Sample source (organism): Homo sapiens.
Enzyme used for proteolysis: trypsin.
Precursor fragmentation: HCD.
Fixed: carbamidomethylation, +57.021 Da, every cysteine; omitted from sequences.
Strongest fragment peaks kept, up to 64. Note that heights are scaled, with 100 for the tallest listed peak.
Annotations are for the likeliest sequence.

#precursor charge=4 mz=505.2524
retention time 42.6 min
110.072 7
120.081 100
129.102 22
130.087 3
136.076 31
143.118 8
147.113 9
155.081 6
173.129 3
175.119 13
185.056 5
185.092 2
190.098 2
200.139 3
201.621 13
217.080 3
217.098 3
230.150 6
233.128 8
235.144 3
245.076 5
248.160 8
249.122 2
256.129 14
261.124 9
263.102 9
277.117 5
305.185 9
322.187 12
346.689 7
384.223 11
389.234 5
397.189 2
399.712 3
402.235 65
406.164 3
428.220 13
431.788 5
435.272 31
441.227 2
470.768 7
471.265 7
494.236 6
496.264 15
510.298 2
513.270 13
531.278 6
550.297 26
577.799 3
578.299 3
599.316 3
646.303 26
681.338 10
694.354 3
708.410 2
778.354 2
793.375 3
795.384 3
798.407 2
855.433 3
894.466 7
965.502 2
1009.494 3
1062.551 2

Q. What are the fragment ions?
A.
| m/z | ion |
|---|---|
| 147.113 | y1 |
| 248.160 | y2 |
| 305.185 | y3 |
| 402.235 | y4 |
| 201.621 | y4²⁺ |
| 531.278 | y5 |
| 646.303 | y6 |
| 793.375 | y7 |
| 397.189 | y7²⁺ |
| 261.124 | b2 |
| 798.407 | b7 |
| 399.712 | b7²⁺ |
| 855.433 | b8 |
| 428.220 | b8²⁺ |
| 577.799 | b11²⁺ |
| 129.102 | y1-H2O |
| 130.087 | y1-NH3 |
| 230.150 | y2-H2O |
| 384.223 | y4-H2O |
| 513.270 | y5-H2O |
| 233.128 | a2 |
| 1009.494 | parent²⁺ |
| 155.081 | internal PG |
| 185.092 | internal PS |
| 217.080 | internal DE-CO |
| 245.076 | internal DE |
| 256.129 | internal PGT |
| 263.102 | internal FD |
| 110.072 | Imm-H |
| 120.081 | Imm-F |
| 136.076 | Imm-Y |
| 578.299 | b11²⁺ isotope |

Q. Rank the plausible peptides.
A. YPSLSIHGIEGAFDEPGTK
Confidence in the match: confident, 99%